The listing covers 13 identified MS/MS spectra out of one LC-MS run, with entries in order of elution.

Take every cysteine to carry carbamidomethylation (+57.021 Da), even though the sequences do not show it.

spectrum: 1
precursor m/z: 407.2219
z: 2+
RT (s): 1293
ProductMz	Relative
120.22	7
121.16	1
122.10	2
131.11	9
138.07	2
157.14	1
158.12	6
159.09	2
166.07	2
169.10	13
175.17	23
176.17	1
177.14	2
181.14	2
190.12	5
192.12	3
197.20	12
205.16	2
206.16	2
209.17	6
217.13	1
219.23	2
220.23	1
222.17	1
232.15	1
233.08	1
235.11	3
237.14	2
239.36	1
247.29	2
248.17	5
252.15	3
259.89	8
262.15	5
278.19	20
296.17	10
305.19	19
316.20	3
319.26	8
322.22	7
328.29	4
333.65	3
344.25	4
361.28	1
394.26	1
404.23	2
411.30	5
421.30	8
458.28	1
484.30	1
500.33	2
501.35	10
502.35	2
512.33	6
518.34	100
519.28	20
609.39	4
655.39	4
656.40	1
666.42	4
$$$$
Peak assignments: immonium F = 120.22, a2 = 131.11, y1-NH3 = 158.12, y1 = 175.17, b4(2+) = 197.20, b3-H2O = 278.19, b3 = 296.17, y2-NH3 = 305.19, y2 = 322.22, y5(2+) = 328.29, y3-NH3 = 404.23, y3 = 421.30, y4-H2O = 500.33, y4-NH3 = 501.35, y4-NH3 iso1 = 502.35, y4 = 518.34, y4 iso1 = 519.28, y5 = 655.39, y5 iso1 = 656.40
Interpretation: SAHPVFR
Estimated probability: 0.99
Competing matches: none in contention
Stretches of unproven order: S1-A2

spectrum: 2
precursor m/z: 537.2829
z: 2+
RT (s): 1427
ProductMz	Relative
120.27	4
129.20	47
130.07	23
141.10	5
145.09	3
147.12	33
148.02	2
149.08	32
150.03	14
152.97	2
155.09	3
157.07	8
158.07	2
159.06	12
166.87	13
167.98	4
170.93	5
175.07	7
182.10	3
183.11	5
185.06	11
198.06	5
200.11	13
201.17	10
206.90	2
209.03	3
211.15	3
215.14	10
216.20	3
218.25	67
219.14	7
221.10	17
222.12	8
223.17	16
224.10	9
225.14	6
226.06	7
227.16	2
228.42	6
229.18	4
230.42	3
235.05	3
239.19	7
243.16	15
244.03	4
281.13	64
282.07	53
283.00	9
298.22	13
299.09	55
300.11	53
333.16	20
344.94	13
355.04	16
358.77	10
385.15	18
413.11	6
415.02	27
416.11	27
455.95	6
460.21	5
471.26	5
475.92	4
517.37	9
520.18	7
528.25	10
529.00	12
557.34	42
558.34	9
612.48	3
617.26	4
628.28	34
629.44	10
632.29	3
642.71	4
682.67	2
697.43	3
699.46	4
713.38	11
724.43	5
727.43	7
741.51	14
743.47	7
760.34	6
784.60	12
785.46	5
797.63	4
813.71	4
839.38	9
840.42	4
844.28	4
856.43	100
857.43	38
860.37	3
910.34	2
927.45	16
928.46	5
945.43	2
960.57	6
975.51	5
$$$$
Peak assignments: a1 = 129.20, y1 = 147.12, y2-H2O = 200.11, y2 = 218.25, y3 = 333.16, b3 = 385.15, y5 = 517.37, precursor-H2O(2+) = 528.25, b5 = 557.34, b5 iso1 = 558.34, b6 = 628.28, b6 iso1 = 629.44, y6 = 632.29, a7 = 713.38, b7-NH3 = 724.43, b7 = 741.51, b8-NH3 = 839.38, b8-NH3 iso1 = 840.42, b8 = 856.43, b8 iso1 = 857.43, b9-NH3 = 910.34, b9 = 927.45, b9 iso1 = 928.46
Interpretation: RIDGDALDAK
Estimated probability: 0.99
Competing matches: none in contention
Stretches of unproven order: R1-D3

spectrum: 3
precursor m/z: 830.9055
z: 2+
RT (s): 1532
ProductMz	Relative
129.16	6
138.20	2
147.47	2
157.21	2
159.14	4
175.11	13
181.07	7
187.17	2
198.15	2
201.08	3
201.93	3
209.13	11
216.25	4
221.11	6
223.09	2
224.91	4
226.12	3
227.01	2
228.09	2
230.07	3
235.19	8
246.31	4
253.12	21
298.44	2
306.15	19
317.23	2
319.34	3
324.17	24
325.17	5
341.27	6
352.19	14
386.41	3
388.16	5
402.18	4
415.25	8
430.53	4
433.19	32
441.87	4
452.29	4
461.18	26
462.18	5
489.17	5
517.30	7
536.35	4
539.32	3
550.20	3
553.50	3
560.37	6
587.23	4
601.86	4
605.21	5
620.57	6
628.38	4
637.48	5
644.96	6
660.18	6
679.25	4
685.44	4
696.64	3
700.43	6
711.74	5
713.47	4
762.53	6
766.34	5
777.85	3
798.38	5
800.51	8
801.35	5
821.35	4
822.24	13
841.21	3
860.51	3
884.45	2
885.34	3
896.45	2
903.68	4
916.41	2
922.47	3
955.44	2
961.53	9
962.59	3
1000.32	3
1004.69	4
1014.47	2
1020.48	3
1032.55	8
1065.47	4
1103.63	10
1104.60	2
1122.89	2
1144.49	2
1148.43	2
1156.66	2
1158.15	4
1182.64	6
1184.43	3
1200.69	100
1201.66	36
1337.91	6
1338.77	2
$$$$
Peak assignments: y1-H2O = 157.21, y1 = 175.11, b2-H2O = 235.19, y2 = 246.31, b2 = 253.12, b3-H2O = 306.15, y3 = 317.23, b3 = 324.17, y4 = 388.16, a4 = 433.19, b4 = 461.18, b4 iso1 = 462.18, y5 = 517.30, y6-H2O = 628.38, b7 = 700.43, precursor-H2O(2+) = 822.24, y8 = 860.51, b9-H2O = 896.45, y9 = 961.53, y9 iso1 = 962.59, y10 = 1032.55, y11 = 1103.63, y11 iso1 = 1104.60, b11 = 1144.49, y12-H2O = 1182.64, y12 = 1200.69, y12 iso1 = 1201.66
Interpretation: HDAHPAATLTEEAAAR
Estimated probability: 0.99
Competing matches: none in contention
Stretches of unproven order: H1-D2, L9-E11

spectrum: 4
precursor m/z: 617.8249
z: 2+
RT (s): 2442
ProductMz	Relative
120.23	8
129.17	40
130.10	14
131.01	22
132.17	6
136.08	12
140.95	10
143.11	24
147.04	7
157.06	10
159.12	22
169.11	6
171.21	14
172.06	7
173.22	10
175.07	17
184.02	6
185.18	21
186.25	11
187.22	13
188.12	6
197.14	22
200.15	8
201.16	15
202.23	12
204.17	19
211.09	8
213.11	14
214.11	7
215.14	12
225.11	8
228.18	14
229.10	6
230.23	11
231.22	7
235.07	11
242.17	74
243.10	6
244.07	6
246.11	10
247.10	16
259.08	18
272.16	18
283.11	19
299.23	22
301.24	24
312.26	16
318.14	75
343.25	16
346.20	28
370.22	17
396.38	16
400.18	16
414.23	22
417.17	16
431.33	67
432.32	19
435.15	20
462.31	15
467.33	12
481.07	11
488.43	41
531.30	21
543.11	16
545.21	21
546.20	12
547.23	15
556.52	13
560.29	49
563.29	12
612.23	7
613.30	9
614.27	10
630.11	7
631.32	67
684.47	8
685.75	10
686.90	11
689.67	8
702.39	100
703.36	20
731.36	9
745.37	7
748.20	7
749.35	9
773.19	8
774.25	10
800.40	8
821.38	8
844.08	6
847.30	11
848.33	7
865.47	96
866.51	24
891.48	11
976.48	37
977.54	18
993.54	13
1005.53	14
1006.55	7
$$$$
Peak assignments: b2 or y1-H2O = 129.17, immonium Y = 136.08, y1 = 147.04, y2 = 204.17, b3-NH3 = 225.11, b3 = 242.17, y3 = 318.14, b4 = 370.22, y4-NH3 = 414.23, y4 = 431.33, y4 iso1 = 432.32, y9-H2O(2+) = 488.43, y5 = 560.29, y6-H2O = 613.30, y6 = 631.32, y7 = 702.39, y7 iso1 = 703.36, y8 = 865.47, y8 iso1 = 866.51, y9-NH3 = 976.48, y9-NH3 iso1 = 977.54, y9 = 993.54
Interpretation: AGLQYAAEINGK
Estimated probability: 0.99
Competing matches: none in contention
Stretches of unproven order: A1-L3

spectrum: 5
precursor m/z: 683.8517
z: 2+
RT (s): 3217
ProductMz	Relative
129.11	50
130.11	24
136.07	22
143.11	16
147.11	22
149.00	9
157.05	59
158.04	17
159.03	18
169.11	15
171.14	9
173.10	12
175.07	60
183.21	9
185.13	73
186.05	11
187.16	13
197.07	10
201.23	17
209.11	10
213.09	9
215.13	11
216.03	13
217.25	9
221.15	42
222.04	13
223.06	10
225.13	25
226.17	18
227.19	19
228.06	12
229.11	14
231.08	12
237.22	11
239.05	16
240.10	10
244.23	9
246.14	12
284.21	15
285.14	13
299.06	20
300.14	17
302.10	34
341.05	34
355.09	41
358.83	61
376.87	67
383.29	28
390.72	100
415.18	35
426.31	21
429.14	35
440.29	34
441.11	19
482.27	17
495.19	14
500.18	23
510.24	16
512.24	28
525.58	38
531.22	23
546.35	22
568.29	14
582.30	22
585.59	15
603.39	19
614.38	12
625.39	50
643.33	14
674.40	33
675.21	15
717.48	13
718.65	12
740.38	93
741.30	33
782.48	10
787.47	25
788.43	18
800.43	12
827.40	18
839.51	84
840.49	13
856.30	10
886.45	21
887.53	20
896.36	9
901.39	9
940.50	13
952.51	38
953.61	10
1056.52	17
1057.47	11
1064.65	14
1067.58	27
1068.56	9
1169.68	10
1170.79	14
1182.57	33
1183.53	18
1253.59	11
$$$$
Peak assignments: a2 or y1-H2O = 157.05, y1 = 175.07, b2 = 185.13, y2-NH3 = 229.11, y2 = 246.14, b3 = 300.14, y3 = 383.29, b4 = 415.18, a5 = 500.18, b5-H2O = 510.24, y4 = 512.24, y5 = 625.39, precursor-H2O(2+) = 674.40, y6 = 740.38, y6 iso1 = 741.30, y7 = 839.51, y7 iso1 = 840.49, y8 = 952.51, y8 iso1 = 953.61, y9 = 1067.58, y9 iso1 = 1068.56, y10 = 1182.57, y10 iso1 = 1183.53, y11 = 1253.59
Interpretation: LADDLVDLEHAR
Estimated probability: 0.99
Competing matches: none in contention
Stretches of unproven order: none

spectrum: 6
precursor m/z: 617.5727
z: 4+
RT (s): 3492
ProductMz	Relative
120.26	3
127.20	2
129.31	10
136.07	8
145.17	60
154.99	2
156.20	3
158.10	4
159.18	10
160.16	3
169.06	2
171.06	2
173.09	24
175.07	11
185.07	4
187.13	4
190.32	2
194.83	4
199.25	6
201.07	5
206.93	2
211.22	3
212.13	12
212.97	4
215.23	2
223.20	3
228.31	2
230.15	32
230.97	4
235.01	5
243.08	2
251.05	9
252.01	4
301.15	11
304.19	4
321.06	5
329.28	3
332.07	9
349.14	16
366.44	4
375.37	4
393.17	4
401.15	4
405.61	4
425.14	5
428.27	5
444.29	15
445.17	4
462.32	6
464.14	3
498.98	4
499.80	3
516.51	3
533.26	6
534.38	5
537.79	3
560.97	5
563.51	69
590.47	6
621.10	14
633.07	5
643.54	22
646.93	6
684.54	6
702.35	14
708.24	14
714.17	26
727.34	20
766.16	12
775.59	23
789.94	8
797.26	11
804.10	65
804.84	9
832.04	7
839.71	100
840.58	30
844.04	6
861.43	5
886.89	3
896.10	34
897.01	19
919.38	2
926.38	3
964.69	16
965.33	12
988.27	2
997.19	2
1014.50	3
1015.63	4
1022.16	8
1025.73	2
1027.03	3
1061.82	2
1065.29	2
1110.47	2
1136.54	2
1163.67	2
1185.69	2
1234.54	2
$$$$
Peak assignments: a2 = 145.17, y1-NH3 = 158.10, b2 = 173.09, y1 = 175.07, b3-H2O = 212.13, b3 = 230.15, a4 = 301.15, b4 = 329.28, y4 = 444.29, y4 iso1 = 445.17, y10(2+) = 563.51, y11(2+) = 621.10, y18(3+) = 643.54, y14(2+) = 775.59, y15(2+) = 804.10, y16(2+) = 839.71, b9 = 861.43, y17(2+) = 896.10, y18(2+) = 964.69, b11 = 1015.63
Interpretation: TAGVPNHLAGPPDDERIPADVLGR
Estimated probability: 0.99
Competing matches: none in contention
Stretches of unproven order: T1-A2, P5-N6, P12-D13, E15-D20, V21-G23

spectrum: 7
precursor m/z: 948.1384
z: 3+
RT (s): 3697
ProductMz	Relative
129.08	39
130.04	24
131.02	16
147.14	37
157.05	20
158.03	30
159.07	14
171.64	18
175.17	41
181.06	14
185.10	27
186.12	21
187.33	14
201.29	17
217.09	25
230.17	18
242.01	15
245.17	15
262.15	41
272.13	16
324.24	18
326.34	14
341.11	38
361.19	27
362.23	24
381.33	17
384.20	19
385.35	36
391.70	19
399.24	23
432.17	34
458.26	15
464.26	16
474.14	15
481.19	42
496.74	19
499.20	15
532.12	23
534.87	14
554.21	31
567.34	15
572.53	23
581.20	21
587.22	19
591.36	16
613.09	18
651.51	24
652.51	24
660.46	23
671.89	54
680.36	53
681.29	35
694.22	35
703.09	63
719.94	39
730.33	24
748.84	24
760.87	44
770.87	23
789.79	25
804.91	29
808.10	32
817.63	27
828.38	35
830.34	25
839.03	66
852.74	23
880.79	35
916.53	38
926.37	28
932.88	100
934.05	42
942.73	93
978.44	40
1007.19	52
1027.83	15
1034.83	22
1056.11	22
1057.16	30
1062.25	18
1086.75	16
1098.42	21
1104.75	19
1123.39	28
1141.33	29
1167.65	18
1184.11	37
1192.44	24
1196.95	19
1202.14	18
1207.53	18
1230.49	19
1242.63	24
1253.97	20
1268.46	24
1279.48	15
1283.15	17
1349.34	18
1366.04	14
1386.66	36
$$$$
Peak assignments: y1-H2O = 129.08, y1 = 147.14, y2 = 262.15, y3 = 361.19, y4 = 432.17, b11(2+) = 652.51, b12(2+) = 703.09, y13(2+) = 719.94, y14(2+) = 770.87, b22(3+) = 828.38, y8 = 830.34, y15(2+) = 839.03, y17(2+) = 932.88, b8 = 978.44, b17(2+) = 1007.19, y11 = 1242.63
Interpretation: TFRTDELDSTHTPVFHQVEGLAVDK
Estimated probability: 0.99
Competing matches: none in contention
Stretches of unproven order: T1-D8, S9-T10, P13-V14, F15-Q17, V18-L21

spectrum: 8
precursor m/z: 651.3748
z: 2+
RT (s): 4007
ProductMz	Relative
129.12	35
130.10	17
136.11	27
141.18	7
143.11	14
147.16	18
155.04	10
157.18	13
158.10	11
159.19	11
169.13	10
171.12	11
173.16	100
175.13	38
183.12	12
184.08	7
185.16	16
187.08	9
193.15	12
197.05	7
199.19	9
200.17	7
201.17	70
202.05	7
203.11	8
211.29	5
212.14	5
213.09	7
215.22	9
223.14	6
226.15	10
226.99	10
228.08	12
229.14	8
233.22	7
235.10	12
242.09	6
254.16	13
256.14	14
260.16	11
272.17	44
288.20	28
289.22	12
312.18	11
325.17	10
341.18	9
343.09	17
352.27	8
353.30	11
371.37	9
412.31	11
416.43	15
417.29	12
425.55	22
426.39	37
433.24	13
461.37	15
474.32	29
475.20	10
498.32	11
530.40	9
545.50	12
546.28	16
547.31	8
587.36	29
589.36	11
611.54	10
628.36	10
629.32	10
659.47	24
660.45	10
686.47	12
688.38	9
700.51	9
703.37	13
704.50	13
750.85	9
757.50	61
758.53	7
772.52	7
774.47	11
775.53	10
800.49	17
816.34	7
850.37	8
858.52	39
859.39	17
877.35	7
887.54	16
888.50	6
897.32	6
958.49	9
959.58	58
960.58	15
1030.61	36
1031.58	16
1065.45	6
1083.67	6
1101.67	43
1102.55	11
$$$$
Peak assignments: a2 = 173.16, y1 = 175.13, b2-H2O = 183.12, b2 = 201.17, b3-H2O = 254.16, b3 = 272.17, y2 = 288.20, b4-H2O = 325.17, b4 = 343.09, y3 = 417.29, y4 = 474.32, y4 iso1 = 475.20, y5 = 587.36, y6 = 700.51, y7 = 757.50, y7 iso1 = 758.53, y8 = 858.52, y8 iso1 = 859.39, y9 = 959.58, y9 iso1 = 960.58, y10 = 1030.61, y10 iso1 = 1031.58, y11-H2O = 1083.67, y11 = 1101.67, y11 iso1 = 1102.55
Interpretation: SIAATTGLIGEIR
Estimated probability: 0.99
Competing matches: none in contention
Stretches of unproven order: S1-I2

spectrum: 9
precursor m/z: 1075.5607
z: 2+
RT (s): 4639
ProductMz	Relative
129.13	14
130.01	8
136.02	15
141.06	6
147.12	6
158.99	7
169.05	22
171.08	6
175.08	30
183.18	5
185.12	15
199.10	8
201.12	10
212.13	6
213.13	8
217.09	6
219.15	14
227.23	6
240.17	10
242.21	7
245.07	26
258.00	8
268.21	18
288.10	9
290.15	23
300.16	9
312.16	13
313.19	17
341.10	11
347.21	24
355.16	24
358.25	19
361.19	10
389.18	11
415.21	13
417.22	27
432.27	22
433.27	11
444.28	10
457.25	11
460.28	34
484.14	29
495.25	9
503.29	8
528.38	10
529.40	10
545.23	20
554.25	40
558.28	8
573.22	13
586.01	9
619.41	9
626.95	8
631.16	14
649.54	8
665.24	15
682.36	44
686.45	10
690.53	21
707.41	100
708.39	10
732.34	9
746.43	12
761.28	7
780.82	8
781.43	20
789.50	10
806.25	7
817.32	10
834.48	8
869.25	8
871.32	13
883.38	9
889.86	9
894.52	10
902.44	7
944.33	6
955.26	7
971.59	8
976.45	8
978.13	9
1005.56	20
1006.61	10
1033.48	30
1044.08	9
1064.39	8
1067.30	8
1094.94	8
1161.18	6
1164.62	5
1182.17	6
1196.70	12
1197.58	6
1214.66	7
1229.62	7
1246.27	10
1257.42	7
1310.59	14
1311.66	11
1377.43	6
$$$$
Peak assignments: immonium Y = 136.02, y1 = 175.08, b2-H2O = 201.12, b2 = 219.15, b3 = 290.15, y2 = 312.16, a5 = 432.27, b5 = 460.28, b6 = 573.22, y6 = 707.41, y6 iso1 = 708.39, y15(2+) = 789.50, y9 = 976.45, y10 = 1033.48, y11 = 1196.70, y11 iso1 = 1197.58, y12 = 1310.59
Interpretation: FAALGIPAVNYGPGDPNLAHR
Estimated probability: 0.98
Competing matches: none in contention
Stretches of unproven order: F1-A2, L4-G5, P7-V9, P13-D15, P16-A19

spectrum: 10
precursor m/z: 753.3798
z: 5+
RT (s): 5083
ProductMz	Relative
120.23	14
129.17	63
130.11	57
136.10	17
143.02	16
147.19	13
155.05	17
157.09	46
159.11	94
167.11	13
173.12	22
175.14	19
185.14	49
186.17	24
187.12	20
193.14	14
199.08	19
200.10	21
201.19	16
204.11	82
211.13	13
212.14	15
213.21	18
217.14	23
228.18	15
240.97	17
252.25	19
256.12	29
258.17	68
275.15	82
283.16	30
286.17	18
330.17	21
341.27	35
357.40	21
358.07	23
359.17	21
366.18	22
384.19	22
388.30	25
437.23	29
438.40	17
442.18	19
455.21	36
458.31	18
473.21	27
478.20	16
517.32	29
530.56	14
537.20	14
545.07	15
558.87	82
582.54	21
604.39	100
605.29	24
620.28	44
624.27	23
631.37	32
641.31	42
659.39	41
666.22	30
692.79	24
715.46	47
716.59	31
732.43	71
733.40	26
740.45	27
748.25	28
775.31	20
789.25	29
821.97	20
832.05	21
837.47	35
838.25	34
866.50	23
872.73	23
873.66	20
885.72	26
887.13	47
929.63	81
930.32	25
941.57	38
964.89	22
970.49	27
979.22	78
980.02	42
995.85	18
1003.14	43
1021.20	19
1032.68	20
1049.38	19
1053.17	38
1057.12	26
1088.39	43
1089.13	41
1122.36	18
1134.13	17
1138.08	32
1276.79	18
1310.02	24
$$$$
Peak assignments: immonium F = 120.23, b2 or y1-H2O = 129.17, immonium Y = 136.10, y1 = 147.19, immonium W = 159.11, b3 = 200.10, y2 = 204.11, y3 = 275.15, b4-H2O = 283.16, b5-H2O = 384.19, y4 = 388.30, b6 = 473.21, y5 = 517.32, y6 = 604.39, y6 iso1 = 605.29, b7-H2O = 641.31, b7 = 659.39, y7 = 732.43, y7 iso1 = 733.40, b8-H2O = 740.45, b9-H2O = 837.47, y26(3+) = 941.57, y20(2+) = 1134.13, y23(2+) = 1276.79
Interpretation: AGATTAWVPSPTAATLHAMHYHQVDVFAVQSELAGK
Estimated probability: 0.99
Competing matches: none in contention
Stretches of unproven order: A1-A3, T4-A6, V8-S10, P11-A13, A14-L16, H17-V29

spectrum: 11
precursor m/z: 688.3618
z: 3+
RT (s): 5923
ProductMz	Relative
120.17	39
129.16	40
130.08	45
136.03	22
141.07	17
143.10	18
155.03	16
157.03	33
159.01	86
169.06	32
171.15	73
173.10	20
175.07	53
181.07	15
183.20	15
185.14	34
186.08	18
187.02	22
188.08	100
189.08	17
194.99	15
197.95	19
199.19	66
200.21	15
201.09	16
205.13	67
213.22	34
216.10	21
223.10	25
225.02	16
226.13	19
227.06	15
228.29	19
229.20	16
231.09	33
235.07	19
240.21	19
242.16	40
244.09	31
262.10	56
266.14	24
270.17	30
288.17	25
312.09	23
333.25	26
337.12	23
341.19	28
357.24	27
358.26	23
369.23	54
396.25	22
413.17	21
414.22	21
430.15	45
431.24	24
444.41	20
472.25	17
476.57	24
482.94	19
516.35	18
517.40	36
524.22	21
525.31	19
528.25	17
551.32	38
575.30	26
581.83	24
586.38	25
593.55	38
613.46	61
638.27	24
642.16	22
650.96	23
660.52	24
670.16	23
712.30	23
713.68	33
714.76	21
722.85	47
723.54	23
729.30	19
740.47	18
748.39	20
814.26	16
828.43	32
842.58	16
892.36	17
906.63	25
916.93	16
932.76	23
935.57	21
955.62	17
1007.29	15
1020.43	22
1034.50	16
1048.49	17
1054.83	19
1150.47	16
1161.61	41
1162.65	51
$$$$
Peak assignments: immonium F = 120.17, immonium W = 159.01, a2 = 171.15, b2-H2O = 181.07, b2 = 199.19, y1 = 205.13, y2-H2O = 244.09, y2 = 262.10, b4 = 369.23, y4 = 430.15, b15(2+) = 712.30, y10 = 1034.50
Interpretation: VVLGVQSAAGFAEGHPLPAGW
Estimated probability: 0.90
Competing matches: none in contention
Stretches of unproven order: L3-G4, V5-F11, A12-H15, P16-L17, P18-A19

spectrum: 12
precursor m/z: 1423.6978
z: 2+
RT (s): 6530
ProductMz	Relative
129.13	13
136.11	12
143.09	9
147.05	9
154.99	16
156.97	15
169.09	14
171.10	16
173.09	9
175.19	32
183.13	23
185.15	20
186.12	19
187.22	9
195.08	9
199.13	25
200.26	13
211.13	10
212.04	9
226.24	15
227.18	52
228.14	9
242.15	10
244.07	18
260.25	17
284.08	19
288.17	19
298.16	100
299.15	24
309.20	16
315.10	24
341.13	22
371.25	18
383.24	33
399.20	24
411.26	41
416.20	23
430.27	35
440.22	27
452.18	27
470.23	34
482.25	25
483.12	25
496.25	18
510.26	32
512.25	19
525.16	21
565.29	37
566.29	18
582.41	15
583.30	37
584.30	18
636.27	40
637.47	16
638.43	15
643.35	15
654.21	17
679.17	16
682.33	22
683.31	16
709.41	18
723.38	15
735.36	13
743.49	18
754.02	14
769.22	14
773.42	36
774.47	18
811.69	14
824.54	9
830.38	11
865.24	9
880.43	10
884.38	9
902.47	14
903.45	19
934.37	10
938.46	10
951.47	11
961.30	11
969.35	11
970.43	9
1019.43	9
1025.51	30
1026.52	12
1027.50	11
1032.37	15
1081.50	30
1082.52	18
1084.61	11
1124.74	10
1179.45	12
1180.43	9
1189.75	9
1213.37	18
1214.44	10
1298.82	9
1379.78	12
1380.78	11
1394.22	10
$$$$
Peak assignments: y1-H2O = 129.13, y1 = 147.05, b2-H2O = 154.99, b2 = 173.09, a3 or y2-H2O = 242.15, y2 = 260.25, a4 = 371.25, b4 = 399.20, b5-H2O = 452.18, b5 = 470.23, b6-H2O = 565.29, b6-H2O iso1 = 566.29, b6 = 583.30, b6 iso1 = 584.30, y6 = 636.27, b7 = 682.33, y7 = 773.42, y7 iso1 = 774.47, b9-H2O = 880.43, y8-H2O = 884.38, y8 = 902.47, b10-H2O = 951.47, b10 = 969.35
Interpretation: ATPEALVESALWEASLFEEHGFGDIK
Estimated probability: 0.99
Competing matches: none in contention
Stretches of unproven order: A1-T2, P3-E4, E8-A10, L11-E18, G21-D24

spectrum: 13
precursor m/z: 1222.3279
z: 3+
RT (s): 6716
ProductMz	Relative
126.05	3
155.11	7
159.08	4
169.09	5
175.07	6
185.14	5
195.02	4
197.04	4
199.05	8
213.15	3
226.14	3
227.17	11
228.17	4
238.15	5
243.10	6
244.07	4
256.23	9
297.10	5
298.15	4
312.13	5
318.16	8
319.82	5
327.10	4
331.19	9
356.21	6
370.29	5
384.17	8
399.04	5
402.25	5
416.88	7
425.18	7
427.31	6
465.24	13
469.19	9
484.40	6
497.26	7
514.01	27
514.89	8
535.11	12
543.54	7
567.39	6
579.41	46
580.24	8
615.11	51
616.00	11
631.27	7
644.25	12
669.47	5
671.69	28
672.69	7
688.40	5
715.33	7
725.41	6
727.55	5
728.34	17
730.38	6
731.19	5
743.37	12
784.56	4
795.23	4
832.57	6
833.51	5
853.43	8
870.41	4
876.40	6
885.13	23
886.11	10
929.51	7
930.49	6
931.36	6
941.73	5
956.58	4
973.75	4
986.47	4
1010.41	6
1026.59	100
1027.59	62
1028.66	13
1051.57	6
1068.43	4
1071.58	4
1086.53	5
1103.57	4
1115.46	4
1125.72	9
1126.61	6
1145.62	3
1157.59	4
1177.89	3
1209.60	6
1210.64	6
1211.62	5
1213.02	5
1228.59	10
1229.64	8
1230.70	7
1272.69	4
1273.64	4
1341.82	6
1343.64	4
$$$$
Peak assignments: y1 = 175.07, b2 = 227.17, y2-H2O = 256.23, y3 = 331.19, y4 = 402.25, y9(2+) = 465.24, y10(2+) = 514.01, b11(2+) = 579.41, b12(2+) = 615.11, b5 = 631.27, b6 = 688.40, y8 = 832.57, y18(2+) = 885.13, y9 = 929.51, y10 = 1026.59, y10 iso1 = 1027.59, b10 = 1086.53, y11 = 1125.72, y11 iso1 = 1126.61, b11 = 1157.59, b12 = 1228.59, b12 iso1 = 1229.64, y12 = 1272.69, y12 iso1 = 1273.64, b13 = 1341.82
Interpretation: LIQM(ox)EGPSTIAAIILESIPGTAGIM(ox)VPPPGYLAGVR
Estimated probability: 0.99
Competing matches: none in contention
Stretches of unproven order: Q3-E5, P7-I10, I14-I18, P19-I24, P29-L32, G34-V35

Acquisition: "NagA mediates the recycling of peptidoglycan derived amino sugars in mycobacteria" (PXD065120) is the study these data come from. Material from Mycolicibacterium smegmatis was analysed. Conditions of this sample: material: whole cells; medium: Middlebrook 7H9; time: mid-exponential phase (OD600 0.8); genotype: nagA deletion mutant. Protease used: trypsin. Note that the instrument was Orbitrap Fusion. Fragments were measured at unit resolution, so match them within 0.5 m/z.